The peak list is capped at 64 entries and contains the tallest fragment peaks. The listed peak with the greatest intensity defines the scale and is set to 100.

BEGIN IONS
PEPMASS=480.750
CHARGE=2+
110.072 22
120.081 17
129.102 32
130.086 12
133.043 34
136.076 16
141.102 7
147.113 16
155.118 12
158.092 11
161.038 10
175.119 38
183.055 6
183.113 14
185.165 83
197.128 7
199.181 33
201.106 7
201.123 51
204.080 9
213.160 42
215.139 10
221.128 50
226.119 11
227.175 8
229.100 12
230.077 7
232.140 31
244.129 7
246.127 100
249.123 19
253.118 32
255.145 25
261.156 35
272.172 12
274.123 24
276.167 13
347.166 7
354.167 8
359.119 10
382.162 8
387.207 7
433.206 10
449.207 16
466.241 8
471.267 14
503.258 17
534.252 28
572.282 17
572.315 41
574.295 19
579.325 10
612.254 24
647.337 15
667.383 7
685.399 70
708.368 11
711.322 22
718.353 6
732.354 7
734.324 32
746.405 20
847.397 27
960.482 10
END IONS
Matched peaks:
  175.119 y1
  232.140 y2
  347.166 y3
  503.258 y5
  574.295 y6
  734.324 y7
  227.175 b2
  387.207 b3
  158.092 y1-NH3
  199.181 a2
  133.043 imm C(cam)
Candidate peptides:
- LLC[+57.0215]AGVN[+0.9840]GR [near certain]
PTMs: carbamidomethylation on C3 and deamidation on N7 | Formula: C39H69N13O13S | Theoretical neutral mass: 959.4859 Da | Share of listed intensity explained: 18% | Cleavages seen: 6 of 8 | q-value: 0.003 | Neutral mass: 959.485 Da | Order not shown by the fragments: G5-V6

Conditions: Organisms in this study: Spodoptera frugiperda and Trichoplusia ni. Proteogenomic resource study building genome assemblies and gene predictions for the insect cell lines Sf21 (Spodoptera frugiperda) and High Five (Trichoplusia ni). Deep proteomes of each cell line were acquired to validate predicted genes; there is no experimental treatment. Experimental condition: strain: Sf21; material: cells; extract: tryptic peptides, high pH reversed-phase prefractionated; method: MaxQuant Andromeda peak list, HCD FTMS. The proteins underwent trypsin digestion. Where isotope peaks gave a fragment's charge, it was converted to its singly charged m/z.